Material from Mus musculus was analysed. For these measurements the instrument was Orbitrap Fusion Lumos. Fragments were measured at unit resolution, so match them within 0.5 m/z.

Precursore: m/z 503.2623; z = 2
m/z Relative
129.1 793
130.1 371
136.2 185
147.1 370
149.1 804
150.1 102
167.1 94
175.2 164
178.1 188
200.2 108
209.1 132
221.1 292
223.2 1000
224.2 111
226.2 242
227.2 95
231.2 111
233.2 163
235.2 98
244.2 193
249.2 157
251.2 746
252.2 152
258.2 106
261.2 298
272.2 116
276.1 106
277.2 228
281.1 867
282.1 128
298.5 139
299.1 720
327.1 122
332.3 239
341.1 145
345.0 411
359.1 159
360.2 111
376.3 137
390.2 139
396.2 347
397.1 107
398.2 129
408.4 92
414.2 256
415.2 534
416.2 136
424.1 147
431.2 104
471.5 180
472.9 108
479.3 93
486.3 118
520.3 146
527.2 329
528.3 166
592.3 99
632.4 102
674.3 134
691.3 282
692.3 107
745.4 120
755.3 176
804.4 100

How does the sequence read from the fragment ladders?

The precursor at m/z 503.2623, charge 2+, has a neutral mass of 1004.510 Da.

The y-ion series, read from the C-terminus, with a start of 19.018 (water plus a proton):
y1 147.1: +128.1 = K/Q
y2 261.2: +114.1 = N
y3 332.3: +71.1 = A
y4 479.3: +147.0 = tentatively F, or M(+15.99)
y5 592.3: +113.0 = L/I
y6 755.3: +163.0 = Y
From the last y ion to the whole peptide (MH+): 250.2 = a gap, perhaps C + F, or C + M(+15.99), or H + L/I, or S + Y

b series, read from the N-terminus, starting from a proton (1.007):
b2 251.2: +250.2 = a gap, perhaps C + F, or C + M(+15.99), or H + L/I, or S + Y
b3 414.2: +163.0 = Y
b4 527.2: +113.0 = L/I
b5 674.3: +147.1 = tentatively F, or M(+15.99)
b6 745.4: +71.1 = A
Mass difference, last b ion to MH+ minus H2O: 242.1 = a gap, perhaps E + L/I, or K/Q + N

Combined: [250.2]YL[147.1]AN(K/Q). These steps give only the mass of each gap. L = Leu or Ile.

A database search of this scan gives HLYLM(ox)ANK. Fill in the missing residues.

HL accounts for the 250.2 gap (calc. 250.143).
M(ox) accounts for the 147.1 gap (calc. 147.035).
Total: 1004.511 Da calculated, 1004.510 Da from the precursor.

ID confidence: 99%
Peaks accounted for:
129.1	y1-H2O
136.2	Imm-Y
147.1	y1
223.2	a2
233.2	b2-H2O
244.2	y2-NH3
251.2	b2
261.2	y2
332.3	y3
396.2	b3-H2O
397.1	b3-H2O isotope
414.2	b3
479.3	y4
527.2	b4
592.3	y5
674.3	b5
745.4	b6
755.3	y6